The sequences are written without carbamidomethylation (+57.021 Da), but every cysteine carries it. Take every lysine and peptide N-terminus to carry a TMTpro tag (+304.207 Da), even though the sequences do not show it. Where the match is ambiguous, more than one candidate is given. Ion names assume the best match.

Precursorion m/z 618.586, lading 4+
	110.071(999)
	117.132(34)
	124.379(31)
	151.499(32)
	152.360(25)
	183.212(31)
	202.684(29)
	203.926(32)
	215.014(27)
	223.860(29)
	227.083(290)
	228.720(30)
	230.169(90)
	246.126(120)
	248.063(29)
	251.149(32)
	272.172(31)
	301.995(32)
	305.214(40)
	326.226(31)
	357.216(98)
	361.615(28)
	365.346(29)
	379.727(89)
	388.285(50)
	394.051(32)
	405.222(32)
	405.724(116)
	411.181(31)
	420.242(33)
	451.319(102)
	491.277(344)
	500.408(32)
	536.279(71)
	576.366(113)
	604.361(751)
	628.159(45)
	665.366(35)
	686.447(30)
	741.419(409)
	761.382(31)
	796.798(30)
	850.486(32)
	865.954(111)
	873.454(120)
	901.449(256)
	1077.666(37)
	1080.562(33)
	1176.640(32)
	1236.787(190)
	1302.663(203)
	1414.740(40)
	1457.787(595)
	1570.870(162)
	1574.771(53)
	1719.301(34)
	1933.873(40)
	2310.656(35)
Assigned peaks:
mz,ion
451.319,y1 +K
665.366,y8(2+)
1570.870,y11 +IGA
865.954,y12(2+) +C
491.277,b2 +GE
604.361,b3 +L
741.419,b4 +H
901.449,b5 +C
536.279,b7(2+) +IG
576.366,a3
873.454,a5
251.149,int(LH)
411.181,int(LHC)
110.071,imm(H)
305.214,tag ion
Peptide: GELHCIGATTLDEYRK, probability 99%
Theoretical neutral mass: 2470.3135 Da; Matched intensity: 55%; Backbone bonds with an ion: 7 of 15; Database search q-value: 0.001; Neutral mass: 2470.315 Da; Order not fixed by the main ion series: G1-E2, I6-G7, T9-R15

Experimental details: The enzyme used for digestion was trypsin. The instrument was Orbitrap Exploris 480. The software merged each recognised isotope cluster into one peak at charge 1.